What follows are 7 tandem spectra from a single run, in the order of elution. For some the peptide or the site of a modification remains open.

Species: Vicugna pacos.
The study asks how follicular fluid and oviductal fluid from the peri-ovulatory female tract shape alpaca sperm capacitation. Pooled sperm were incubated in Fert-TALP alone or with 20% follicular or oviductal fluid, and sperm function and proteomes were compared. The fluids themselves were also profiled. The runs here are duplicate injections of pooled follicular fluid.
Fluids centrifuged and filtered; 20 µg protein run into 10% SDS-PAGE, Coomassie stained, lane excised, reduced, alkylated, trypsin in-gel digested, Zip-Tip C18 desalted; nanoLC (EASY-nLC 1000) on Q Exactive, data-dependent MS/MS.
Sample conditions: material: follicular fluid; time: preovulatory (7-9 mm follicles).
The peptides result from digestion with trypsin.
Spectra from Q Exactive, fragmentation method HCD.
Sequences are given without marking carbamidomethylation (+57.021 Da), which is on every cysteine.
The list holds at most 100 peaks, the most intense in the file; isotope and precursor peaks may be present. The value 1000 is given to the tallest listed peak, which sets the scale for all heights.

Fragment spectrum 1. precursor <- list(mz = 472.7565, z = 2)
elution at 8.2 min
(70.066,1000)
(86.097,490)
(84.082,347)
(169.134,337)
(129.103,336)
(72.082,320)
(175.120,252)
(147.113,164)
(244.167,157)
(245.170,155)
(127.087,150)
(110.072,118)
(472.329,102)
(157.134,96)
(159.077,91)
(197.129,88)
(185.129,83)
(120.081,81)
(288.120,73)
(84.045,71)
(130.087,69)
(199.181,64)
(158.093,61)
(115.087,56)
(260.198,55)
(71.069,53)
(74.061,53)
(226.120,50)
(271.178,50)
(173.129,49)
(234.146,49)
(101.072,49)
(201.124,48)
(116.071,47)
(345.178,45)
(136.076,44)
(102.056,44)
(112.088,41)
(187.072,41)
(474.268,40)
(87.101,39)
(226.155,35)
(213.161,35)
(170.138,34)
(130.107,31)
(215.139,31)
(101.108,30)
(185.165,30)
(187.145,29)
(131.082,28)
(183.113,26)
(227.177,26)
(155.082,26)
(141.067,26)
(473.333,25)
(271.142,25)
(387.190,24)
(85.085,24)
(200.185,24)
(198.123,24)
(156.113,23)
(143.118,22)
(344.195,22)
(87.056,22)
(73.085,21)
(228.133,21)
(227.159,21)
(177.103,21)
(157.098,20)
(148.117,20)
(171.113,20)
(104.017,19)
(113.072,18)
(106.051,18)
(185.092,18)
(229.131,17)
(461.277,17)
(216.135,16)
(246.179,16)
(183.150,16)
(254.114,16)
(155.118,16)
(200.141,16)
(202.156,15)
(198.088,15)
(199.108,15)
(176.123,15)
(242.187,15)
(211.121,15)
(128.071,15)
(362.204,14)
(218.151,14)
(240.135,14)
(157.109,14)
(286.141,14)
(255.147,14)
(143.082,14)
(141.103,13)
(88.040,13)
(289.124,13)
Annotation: 147.11: y1 +K; 234.15: y2 +S; 362.20: y3 +Q; 461.28: y4 +V; 197.13: b2 +PV; 129.10: y1-H2O; 130.09: y1-NH3; 216.14: y2-H2O; 344.20: y3-H2O; 345.18: y3-NH3; 169.13: a2; 286.14: int(GEV); 288.12: int(TGE); 387.19: int(VTGE); 70.07: imm P; 72.08: imm V; 74.06: imm T; 84.05: imm E-H2O; 84.08: imm K-NH3; 101.07: imm Q; 101.11: imm K; 102.06: imm E; 71.07: imm P isotope; 73.09: imm V isotope; 85.09: imm K-NH3 isotope; 130.11: y1-H2O isotope; 148.12: y1 isotope; 170.14: a2 isotope; 289.12: int(TGE) isotope
Potential peptides:
#1 PVTGEVQSK | leaning
Observed mass: 943.498 Da

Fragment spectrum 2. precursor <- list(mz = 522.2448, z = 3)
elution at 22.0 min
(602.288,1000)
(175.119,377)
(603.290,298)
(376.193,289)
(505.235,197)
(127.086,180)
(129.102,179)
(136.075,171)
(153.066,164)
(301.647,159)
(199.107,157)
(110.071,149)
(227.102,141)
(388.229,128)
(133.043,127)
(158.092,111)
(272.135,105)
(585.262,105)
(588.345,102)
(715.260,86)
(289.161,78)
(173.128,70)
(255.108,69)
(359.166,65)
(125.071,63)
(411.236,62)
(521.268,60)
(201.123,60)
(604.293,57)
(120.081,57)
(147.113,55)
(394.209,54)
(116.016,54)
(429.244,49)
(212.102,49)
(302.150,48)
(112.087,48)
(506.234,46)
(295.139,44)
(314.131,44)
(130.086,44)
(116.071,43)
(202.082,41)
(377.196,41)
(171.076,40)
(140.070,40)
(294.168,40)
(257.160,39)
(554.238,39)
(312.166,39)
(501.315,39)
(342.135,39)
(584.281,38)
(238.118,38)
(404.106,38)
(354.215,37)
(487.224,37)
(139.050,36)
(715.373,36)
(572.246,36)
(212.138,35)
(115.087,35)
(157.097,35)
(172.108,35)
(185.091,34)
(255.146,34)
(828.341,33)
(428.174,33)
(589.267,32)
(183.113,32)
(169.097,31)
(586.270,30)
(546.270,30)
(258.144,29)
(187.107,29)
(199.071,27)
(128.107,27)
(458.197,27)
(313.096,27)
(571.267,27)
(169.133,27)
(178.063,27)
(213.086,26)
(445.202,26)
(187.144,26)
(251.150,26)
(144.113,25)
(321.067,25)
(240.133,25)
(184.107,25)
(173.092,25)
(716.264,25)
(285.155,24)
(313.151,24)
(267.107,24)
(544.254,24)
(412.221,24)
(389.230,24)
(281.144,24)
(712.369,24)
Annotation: 175.12: y1 +R; 289.16: y2 +N; 376.19: y3 +S; 505.24: y4 +E; 602.29: y5 +P; 301.65: y5++; 715.37: y6 +L; 157.10: b2 +VG; 258.14: b3 +T; 429.24: b4 +K(carb); 295.14: b5++ +C; 158.09: y1-NH3; 272.14: y2-NH3; 359.17: y3-NH3; 487.22: y4-H2O; 584.28: y5-H2O; 585.26: y5-NH3; 240.13: b3-H2O; 411.24: b4-H2O; 412.22: b4-NH3; 571.27: b5-H2O; 572.25: b5-NH3; 129.10: a2; 199.11: int(PE-CO); 202.08: int(SN); 227.10: int(PE); 314.13: int(PES); 321.07: int(CC); 428.17: int(PESN); 112.09: imm R-NH3; 133.04: imm C(cam); 302.15: y5++ isotope; 377.20: y3 isotope; 506.23: y4 isotope; 586.27: y5-NH3 isotope; 603.29: y5 isotope; 604.29: y5 2nd isotope
Potential peptides:
#1 VGTK(carb)CCTLPESNR | fairly confident
Matched intensity: 58%
Protein match: Albumin (ALB, A0A6I9IHM8)
Location: 456-468
Observed mass: 1563.713 Da

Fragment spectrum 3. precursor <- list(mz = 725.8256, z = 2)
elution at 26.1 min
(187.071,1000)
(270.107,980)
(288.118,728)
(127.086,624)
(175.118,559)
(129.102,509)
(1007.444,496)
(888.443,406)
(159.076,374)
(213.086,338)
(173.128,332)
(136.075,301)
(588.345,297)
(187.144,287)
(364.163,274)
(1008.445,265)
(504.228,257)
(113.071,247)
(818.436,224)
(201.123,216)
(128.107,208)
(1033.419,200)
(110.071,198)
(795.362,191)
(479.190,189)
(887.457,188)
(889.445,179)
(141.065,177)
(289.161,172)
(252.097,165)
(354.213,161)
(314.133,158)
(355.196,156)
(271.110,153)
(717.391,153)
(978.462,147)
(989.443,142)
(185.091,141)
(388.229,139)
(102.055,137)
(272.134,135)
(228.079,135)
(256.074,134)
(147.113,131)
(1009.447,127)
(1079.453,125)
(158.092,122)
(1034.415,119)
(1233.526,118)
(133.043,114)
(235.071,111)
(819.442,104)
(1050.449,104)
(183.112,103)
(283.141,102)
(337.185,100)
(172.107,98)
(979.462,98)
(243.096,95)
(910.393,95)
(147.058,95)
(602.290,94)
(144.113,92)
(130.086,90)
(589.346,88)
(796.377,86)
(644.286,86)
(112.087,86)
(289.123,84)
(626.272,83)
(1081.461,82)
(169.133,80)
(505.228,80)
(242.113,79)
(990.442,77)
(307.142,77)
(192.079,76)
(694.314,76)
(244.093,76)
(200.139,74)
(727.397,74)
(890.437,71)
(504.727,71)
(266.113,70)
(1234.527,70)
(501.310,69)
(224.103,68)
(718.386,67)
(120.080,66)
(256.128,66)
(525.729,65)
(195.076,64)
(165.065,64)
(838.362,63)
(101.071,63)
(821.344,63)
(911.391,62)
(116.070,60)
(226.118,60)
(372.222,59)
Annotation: no ion series assigned
Potential peptides: unidentified
Observed mass: 1449.637 Da

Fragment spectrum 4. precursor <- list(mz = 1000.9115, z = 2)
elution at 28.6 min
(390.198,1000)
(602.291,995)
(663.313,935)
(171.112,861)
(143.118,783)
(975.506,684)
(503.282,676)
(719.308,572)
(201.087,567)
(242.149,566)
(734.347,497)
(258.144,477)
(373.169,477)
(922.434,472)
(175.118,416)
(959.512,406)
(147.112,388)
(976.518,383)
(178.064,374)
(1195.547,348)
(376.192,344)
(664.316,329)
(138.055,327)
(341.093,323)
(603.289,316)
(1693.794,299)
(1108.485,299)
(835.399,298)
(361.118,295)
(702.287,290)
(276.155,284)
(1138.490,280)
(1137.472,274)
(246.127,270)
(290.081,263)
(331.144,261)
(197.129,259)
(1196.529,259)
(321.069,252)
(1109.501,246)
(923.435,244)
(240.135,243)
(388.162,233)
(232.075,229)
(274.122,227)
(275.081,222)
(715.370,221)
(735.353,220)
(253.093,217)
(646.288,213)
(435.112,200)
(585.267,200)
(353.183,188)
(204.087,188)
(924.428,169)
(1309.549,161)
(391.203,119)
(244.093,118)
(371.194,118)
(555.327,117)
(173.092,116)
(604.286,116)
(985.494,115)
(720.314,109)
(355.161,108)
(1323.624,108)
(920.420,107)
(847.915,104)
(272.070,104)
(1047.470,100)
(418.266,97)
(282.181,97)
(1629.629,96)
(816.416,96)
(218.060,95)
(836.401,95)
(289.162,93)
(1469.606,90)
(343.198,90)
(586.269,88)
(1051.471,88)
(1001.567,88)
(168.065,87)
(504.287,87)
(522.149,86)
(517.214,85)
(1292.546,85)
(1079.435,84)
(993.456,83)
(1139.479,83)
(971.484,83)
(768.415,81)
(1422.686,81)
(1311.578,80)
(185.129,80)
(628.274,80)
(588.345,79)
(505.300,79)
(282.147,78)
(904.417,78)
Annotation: 147.11: y1 +K; 276.16: y2 +E; 390.20: y3 +N; 503.28: y4 +L; 663.31: y5 +C; 734.35: y6 +A; 835.40: y7 +T; 922.43: y8 +S; 1051.47: y9 +E; 1108.49: y10 +G; 1309.55: y12 +NS; 1469.61: y13 +C; 1629.63: y14 +C; 171.11: b2 +GL; 242.15: b3 +A; 371.19: b4 +E; 258.14: y2-H2O; 373.17: y3-NH3; 646.29: y5-NH3; 904.42: y8-H2O; 1292.55: y12-NH3; 353.18: b4-H2O; 143.12: a2; 343.20: a4; 173.09: int(TA); 185.13: int(LA); 201.09: int(AE); 232.08: int(AC); 244.09: int(NE); 246.13: int(CL-CO); 272.07: int(EC-H2O); 274.12: int(CL); 275.08: int(CN); 290.08: int(EC); 321.07: int(CC); 361.12: int(AEC); 388.16: int(CLN); 435.11: int(CCN); 391.20: y3 isotope; 504.29: y4 isotope; 664.32: y5 isotope; 735.35: y6 isotope; 836.40: y7 isotope; 923.44: y8 isotope
Potential peptides:
#1 GLAECCNSGESTACLNEK at M+1 | confident
Matched intensity: 54%
Protein match: Vitamin D-binding protein (GC, A0ABM5E801)
Location: 327-344
Observed mass: 1999.808 Da (M+1 peak)

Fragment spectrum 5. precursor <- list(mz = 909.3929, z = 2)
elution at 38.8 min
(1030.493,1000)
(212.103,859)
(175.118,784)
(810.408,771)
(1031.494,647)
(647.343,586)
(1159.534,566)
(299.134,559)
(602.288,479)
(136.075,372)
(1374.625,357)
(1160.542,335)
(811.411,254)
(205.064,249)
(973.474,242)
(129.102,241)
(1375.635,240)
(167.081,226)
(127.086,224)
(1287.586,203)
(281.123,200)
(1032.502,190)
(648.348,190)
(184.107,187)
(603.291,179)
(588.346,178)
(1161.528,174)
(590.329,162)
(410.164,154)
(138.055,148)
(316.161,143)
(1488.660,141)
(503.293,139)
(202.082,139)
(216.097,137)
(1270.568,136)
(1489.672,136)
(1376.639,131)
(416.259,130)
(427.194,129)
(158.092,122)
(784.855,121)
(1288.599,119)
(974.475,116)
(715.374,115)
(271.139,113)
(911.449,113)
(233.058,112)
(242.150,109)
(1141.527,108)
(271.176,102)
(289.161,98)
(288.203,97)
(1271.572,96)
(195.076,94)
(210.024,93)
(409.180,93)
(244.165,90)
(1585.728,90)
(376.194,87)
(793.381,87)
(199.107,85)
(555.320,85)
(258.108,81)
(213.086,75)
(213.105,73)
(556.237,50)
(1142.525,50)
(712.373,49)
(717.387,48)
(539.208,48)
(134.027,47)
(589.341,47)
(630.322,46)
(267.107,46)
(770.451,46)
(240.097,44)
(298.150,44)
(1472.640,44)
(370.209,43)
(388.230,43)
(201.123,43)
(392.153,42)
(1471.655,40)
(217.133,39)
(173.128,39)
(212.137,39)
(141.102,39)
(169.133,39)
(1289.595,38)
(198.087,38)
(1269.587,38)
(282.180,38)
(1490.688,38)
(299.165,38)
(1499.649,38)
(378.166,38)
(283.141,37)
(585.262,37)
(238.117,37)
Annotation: 175.12: y1 +R; 288.20: y2 +L; 416.26: y4 +GA; 503.29: y5 +S; 590.33: y6 +S; 647.34: y7 +G; 810.41: y8 +Y; 973.47: y9 +Y; 1030.49: y10 +G; 1159.53: y11 +E; 1287.59: y12 +Q; 1374.63: y13 +S; 1488.66: y14 +N; 1585.73: y15 +P; 158.09: y1-NH3; 271.18: y2-NH3; 630.32: y7-NH3; 793.38: y8-NH3; 1141.53: y11-H2O; 1269.59: y12-H2O; 1270.57: y12-NH3; 1471.66: y14-NH3; 784.86: y15-NH3++; 184.11: int(PN-CO); 198.09: int(SQ-H2O); 202.08: int(NS); 212.10: int(PN); 216.10: int(SQ); 240.10: int(QE-H2O); 242.15: int(GAL); 258.11: int(QE); 281.12: int(PNS-H2O); 283.14: int(APN); 299.13: int(PNS); 427.19: int(PNSQ); 556.24: int(PNSQE); 136.08: imm Y; 213.11: int(PN) isotope; 648.35: y7 isotope; 811.41: y8 isotope; 974.48: y9 isotope; 1031.49: y10 isotope; 1032.50: y10 2nd isotope; 1142.53: y11-H2O isotope; 1160.54: y11 isotope; 1271.57: y12-NH3 isotope; 1288.60: y12 isotope; 1289.60: y12 2nd isotope; 1375.64: y13 isotope; 1376.64: y13 2nd isotope; 1489.67: y14 isotope; 1490.69: y14 2nd isotope
Potential peptides:
#1 CAPNSQEGYYGSSGALR at M+1 | leaning
#2 CAPN(deam)SQEGYYGSSGALR | doubtful
Protein match: Inhibitor of carbonic anhydrase-like (LOC102544716, A0A6J3AKN9)
Location: 527-543
Observed mass: 1816.771 Da (M+1 peak)

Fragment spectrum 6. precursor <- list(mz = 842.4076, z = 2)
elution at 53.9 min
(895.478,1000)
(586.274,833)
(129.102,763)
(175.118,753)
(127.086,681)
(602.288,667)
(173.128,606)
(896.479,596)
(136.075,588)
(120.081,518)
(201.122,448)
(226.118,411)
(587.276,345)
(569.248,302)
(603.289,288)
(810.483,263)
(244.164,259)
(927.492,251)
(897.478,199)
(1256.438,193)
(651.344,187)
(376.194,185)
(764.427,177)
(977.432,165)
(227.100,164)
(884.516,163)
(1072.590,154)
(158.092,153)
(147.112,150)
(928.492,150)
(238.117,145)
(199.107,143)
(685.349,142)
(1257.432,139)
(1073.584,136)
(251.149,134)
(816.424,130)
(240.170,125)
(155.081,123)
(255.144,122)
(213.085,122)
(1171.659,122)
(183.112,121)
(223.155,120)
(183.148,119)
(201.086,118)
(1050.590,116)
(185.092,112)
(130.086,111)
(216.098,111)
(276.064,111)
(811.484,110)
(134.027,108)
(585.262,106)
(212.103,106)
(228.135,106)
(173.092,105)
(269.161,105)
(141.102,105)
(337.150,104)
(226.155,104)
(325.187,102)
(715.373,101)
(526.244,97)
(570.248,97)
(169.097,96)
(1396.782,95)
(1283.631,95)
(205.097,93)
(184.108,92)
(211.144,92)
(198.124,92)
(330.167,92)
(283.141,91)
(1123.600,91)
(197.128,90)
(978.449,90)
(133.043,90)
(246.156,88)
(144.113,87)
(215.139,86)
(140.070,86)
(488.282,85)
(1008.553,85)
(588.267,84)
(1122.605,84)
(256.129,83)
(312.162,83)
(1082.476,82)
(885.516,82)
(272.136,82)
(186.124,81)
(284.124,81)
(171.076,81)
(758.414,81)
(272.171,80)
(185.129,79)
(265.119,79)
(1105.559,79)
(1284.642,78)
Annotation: 175.12: y1 +R; 586.27: y5; 685.35: y6 +V; 895.48: y8 +PI; 1008.55: y9 +L; 1123.60: y10 +N(deam); 1283.63: y11 +C; 201.12: b2 +TV; 330.17: b3 +E; 158.09: y1-NH3; 569.25: y5-NH3; 183.11: b2-H2O; 173.13: a2; 133.04: imm C(cam); 570.25: y5-NH3 isotope; 587.28: y5 isotope; 896.48: y8 isotope; 897.48: y8 2nd isotope; 1284.64: y11 isotope
Potential peptides:
#1 TVEACN(deam)LPIVPGPCR | fairly confident
Matched intensity: 33%
Protein match: Protein AMBP (AMBP, A0A6I9IF74)
Location: 283-297
Observed mass: 1682.801 Da

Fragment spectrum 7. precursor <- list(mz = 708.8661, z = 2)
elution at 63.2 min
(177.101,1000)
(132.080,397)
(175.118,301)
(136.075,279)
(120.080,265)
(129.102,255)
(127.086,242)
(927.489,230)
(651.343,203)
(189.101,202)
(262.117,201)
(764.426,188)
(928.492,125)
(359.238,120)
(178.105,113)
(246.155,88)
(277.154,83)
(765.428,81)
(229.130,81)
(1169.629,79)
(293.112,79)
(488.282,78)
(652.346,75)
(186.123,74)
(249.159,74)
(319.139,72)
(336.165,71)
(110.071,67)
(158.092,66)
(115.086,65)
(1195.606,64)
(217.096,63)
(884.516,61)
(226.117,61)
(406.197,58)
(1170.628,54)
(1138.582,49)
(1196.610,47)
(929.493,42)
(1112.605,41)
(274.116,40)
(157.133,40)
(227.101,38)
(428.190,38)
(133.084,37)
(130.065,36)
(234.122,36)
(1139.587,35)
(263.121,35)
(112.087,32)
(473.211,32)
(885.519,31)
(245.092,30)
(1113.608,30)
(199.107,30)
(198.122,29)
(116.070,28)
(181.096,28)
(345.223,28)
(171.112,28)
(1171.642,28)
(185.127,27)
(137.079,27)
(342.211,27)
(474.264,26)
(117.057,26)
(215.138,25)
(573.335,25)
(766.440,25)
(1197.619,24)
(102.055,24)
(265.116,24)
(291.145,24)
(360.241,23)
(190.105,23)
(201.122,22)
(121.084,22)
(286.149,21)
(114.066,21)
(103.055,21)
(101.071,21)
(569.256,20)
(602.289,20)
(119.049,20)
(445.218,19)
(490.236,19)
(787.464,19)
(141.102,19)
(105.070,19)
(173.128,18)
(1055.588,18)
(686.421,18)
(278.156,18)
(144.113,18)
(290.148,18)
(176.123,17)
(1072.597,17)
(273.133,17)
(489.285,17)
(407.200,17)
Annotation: 175.12: y1 +R; 246.16: y2 +A; 359.24: y3 +I; 488.28: y4 +E; 651.34: y5 +Y; 764.43: y6 +L; 927.49: y7 +Y; 262.12: b3 +FGG; 158.09: y1-NH3; 229.13: y2-NH3; 342.21: y3-NH3; 1138.58: y8-NH3; 177.10: a2; 234.12: a3; 157.13: int(IA-CO); 185.13: int(IA); 249.16: int(YL-CO); 265.12: int(YE-CO); 277.15: int(YL); 293.11: int(YE); 406.20: int(LYE); 569.26: int(YLYE); 102.06: imm E; 112.09: imm R-NH3; 120.08: imm F; 136.08: imm Y; 121.08: imm F isotope; 137.08: imm Y isotope; 176.12: y1 isotope; 178.11: a2 isotope; 263.12: b3 isotope; 278.16: int(YL) isotope; 360.24: y3 isotope; 407.20: int(LYE) isotope; 489.29: y4 isotope; 652.35: y5 isotope; 765.43: y6 isotope; 928.49: y7 isotope; 929.49: y7 2nd isotope; 1139.59: y8-NH3 isotope
Potential peptides:
#1 FGGK(succ)YLYEIAR | fairly confident
Matched intensity: 59%
Protein match: Albumin (ALB, A0A6I9IHM8)
Location: 157-167
Observed mass: 1415.718 Da